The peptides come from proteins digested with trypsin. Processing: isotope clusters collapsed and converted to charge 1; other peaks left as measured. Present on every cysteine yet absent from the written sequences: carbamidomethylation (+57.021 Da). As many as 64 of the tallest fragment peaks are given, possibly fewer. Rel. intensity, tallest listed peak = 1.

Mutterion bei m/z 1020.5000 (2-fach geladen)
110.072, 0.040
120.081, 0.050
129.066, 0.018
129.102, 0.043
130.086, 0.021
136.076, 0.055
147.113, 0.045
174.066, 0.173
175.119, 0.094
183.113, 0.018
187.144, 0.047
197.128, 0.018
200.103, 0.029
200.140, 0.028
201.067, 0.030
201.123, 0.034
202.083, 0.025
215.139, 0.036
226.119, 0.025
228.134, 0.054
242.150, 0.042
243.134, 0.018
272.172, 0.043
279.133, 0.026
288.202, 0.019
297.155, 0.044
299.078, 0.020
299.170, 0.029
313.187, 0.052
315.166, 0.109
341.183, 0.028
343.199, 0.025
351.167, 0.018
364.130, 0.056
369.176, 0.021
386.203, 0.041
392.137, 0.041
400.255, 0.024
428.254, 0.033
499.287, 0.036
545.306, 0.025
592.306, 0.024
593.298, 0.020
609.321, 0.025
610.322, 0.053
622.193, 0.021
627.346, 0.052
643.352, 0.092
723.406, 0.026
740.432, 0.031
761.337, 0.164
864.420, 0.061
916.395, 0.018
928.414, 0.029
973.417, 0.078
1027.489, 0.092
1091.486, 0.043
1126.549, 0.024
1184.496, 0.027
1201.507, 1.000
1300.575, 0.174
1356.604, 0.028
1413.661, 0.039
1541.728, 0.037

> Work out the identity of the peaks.
1201.507 y10+, 1300.575 y11+, 761.337 y6+, 315.166 b3+, 175.119 y1+, 973.417 y8+, 228.134 int(NL), 610.322 b6-NH3+, 627.346 b6+, 313.187 int(LAQ), 297.155 b3-H2O+, 272.172 y2+, 242.150 int(QL), 386.203 int(SNLA), 1413.661 y12+, 1541.728 y13+, 499.287 b5+, 201.123 b2+, 428.254 b4+, 740.432 b7+, 299.170 int(NLA), 200.103 int(AQ), 200.140 int(NL-CO), 723.406 b7-NH3+, 202.083 int(SN), 400.255 a4+, 183.113 b2-H2O+, 197.128 int(VP)

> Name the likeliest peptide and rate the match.
LSNLAQLVPMPDCNQSPR (99%)

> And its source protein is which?
DNA-directed RNA polymerase subunit beta (LOC118270423, A0A9R0DVK6, Spodoptera frugiperda), residues 669 to 686.

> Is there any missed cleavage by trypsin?
Zero.